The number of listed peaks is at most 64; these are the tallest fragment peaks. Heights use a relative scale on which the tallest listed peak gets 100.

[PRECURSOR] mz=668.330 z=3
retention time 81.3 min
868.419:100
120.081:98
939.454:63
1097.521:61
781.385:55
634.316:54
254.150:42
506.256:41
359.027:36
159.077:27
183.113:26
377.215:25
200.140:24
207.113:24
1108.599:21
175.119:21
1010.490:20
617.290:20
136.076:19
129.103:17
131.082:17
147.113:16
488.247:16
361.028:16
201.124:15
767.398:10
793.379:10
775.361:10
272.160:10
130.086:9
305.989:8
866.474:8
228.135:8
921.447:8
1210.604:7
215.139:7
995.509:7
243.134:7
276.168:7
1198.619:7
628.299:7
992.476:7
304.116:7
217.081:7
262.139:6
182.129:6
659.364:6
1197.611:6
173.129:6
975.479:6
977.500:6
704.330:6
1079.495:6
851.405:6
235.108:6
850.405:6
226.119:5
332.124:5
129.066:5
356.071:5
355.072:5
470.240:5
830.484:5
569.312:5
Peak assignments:
  868.419 y7
  120.081 Imm-F
  939.454 y8
  1097.521 y10
  781.385 y6
  634.316 y5
  254.150 b3-H2O
  506.256 y4
  159.077 b2
  183.113 internal-SL-H2O
  377.215 y3
  207.113 internal-SF-CO
  175.119 y1
  1010.490 y9
  617.290 y5-NH3
  131.082 a2
  488.247 y4-H2O
  201.124 internal-SL
  793.379 b8
  775.361 b8-H2O
  272.160 b3
  921.447 y8-H2O
  1210.604 y11
  276.168 y2
  628.299 b7-H2O
  992.476 y9-H2O
  304.116 internal-TDS
  217.081 internal-TD
  173.129 internal-SL-CO
  975.479 b10-H2O
  851.405 y7-H2O iso1
  235.108 internal-SF
  850.405 y7-H2O
Candidates, best first:
1) ASLATDSFLSAASFQETTR - high
Formula: C86H135N23O32 | Taxon: Clostridioides difficile | Observed mass: 2001.968 Da | Order taken from the database: A1-S2, A4-F8

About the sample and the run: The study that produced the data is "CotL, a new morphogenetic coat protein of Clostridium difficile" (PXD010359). Origin (species): Clostridioides difficile 630. Experimental condition: strain: 630; material: spores; extract: total spore proteins, urea 8 M. Proteins were digested with trypsin. Instrument and fragmentation method: Q Exactive HF, HCD.